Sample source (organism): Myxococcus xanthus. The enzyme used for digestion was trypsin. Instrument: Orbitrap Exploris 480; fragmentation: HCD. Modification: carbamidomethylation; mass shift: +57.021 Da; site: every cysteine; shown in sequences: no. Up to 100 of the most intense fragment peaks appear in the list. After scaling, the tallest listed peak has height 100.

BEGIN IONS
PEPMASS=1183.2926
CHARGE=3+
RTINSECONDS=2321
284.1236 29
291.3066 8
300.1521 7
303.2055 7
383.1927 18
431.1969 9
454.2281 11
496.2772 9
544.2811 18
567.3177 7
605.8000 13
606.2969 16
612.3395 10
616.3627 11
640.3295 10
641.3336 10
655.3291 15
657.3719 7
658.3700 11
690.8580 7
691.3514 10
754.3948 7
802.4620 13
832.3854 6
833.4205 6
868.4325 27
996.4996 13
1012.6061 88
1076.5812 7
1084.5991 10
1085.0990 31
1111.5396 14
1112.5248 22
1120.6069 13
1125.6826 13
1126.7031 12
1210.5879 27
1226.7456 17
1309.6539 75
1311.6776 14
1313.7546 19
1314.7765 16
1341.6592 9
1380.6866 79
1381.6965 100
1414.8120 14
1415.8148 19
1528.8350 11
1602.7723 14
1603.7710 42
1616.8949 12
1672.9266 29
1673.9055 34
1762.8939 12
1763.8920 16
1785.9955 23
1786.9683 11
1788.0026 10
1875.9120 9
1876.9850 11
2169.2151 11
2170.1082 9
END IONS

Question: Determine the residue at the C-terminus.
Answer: K (lysine).

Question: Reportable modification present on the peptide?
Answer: No, there is none to report.

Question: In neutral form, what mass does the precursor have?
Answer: Result 3546.856 Da; calc: (m/z − 1.00728) × 3.

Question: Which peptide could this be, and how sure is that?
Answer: HQVFQEVQDVVAPDAVLGSNTSTLPISVLAEGVK
Assignment confidence: confident

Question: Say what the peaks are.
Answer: {"1381.6965": "b(12) isotope", "1012.6061": "y(10)", "1380.6866": "b(12)", "1309.6539": "b(11)", "284.1236": "int. APD", "1672.9266": "y(17)", "868.4325": "b(7)", "1210.5879": "b(10)", "1785.9955": "y(18)", "1313.7546": "y(13)", "1415.8148": "y(14) isotope", "383.1927": "int. VAPD", "1226.7456": "y(12)", "606.2969": "b(10)++ isotope", "1763.8920": "b(16) isotope", "655.3291": "b(11)++", "1414.8120": "y(14)", "1125.6826": "y(11)", "996.4996": "b(8)", "605.8000": "b(10)++", "802.4620": "y(8)", "1762.8939": "b(16)", "1528.8350": "y(15)", "616.3627": "y(6)", "1084.5991": "y(22)++", "640.3295": "b(5)", "496.2772": "int. PDAVL", "690.8580": "b(12)++", "303.2055": "y(3)"}

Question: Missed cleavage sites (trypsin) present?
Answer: Missed sites: 0.

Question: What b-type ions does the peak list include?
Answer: b5, b7, b8, b10, b11, b12 and b16.

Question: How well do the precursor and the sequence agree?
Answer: Calculation gives m/z 1183.2929, hence an error of -0.3 ppm.

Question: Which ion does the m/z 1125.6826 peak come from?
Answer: m/z 1125.6826 corresponds to y(11), i.e. the last 11 residues (LPISVLAEGVK), charge 1+.